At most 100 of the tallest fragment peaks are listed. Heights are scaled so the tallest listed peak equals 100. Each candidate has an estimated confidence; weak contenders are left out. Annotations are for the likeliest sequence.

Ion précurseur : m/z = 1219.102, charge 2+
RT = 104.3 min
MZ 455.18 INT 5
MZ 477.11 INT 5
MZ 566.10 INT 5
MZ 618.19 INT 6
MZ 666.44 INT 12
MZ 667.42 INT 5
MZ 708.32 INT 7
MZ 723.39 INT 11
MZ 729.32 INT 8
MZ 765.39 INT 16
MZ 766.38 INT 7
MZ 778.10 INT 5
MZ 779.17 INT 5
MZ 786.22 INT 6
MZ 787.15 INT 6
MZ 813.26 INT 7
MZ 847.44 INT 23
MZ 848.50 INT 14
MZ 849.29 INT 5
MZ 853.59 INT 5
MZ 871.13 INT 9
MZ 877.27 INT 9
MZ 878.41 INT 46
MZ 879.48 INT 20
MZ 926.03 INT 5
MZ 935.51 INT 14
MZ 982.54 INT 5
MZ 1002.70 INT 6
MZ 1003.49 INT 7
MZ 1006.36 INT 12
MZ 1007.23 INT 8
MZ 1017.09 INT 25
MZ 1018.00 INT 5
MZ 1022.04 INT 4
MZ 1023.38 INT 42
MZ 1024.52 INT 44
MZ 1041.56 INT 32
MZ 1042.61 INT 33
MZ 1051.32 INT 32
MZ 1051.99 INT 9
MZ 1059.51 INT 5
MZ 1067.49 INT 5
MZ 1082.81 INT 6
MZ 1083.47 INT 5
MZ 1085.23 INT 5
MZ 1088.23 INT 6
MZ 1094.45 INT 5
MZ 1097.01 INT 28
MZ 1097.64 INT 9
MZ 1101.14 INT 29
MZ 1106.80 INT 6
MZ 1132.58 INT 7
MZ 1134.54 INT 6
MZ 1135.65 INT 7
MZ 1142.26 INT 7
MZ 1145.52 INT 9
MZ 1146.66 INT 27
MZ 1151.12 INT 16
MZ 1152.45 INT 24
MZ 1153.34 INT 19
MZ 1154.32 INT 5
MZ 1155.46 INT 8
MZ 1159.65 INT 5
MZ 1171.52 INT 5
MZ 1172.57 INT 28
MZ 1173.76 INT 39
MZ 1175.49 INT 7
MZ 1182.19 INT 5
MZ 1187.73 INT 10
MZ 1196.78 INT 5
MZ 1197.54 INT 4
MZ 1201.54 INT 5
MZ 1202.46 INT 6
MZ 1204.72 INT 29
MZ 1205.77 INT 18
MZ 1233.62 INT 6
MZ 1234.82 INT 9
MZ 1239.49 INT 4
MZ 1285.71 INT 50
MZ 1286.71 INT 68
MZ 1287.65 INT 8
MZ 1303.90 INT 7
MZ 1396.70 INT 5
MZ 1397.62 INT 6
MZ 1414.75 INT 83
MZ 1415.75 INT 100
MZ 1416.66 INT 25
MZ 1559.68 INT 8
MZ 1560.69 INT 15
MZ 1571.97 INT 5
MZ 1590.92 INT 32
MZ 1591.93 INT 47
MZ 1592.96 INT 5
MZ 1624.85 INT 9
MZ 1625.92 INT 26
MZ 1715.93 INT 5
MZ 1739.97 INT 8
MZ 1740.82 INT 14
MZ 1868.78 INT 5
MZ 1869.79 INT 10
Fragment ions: 813.26 y6; 1023.38 y8 +PI; 1152.45 y9 +E; 1559.68 y12 +YMI; 666.44 b4; 765.39 b5 +V; 878.41 b6 +I; 1041.56 b7 +Y; 1172.57 b8 +M; 1285.71 b9 +I; 1414.75 b10 +E; 1624.85 b12 +PI; 1739.97 b13 +D; 1006.36 y8-NH3; 1134.54 y9-H2O; 667.42 b4 isotope; 766.38 b5 isotope; 879.48 b6 isotope; 1007.23 y8-NH3 isotope; 1153.34 y9 isotope
First choice: [TMT6plex]-HGLEVIYMIEPIDEYC[Carbamidomethyl]VQ (confidence 0.99)
Modified residues: a TMT 6/10/11-plex tag on the N-terminus and carbamidomethylation on C16
Explained intensity: 29%
Taxon: Homo sapiens
Measured neutral mass: 2436.189 Da

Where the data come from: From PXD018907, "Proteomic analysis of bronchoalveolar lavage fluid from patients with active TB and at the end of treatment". Derived from Homo sapiens. Conditions of this sample: material: bronchoalveolar lavage fluid supernatant; mixed groups: active TB pretreatment and end of treatment in one TMT set; extract: albumin and IgG depleted, C18 StageTip fractionated peptides; fraction: fraction 5. Proteolytic enzyme: trypsin. Data were collected with CID fragmentation on Orbitrap Fusion Lumos. Fragment tolerance: 0.5 m/z.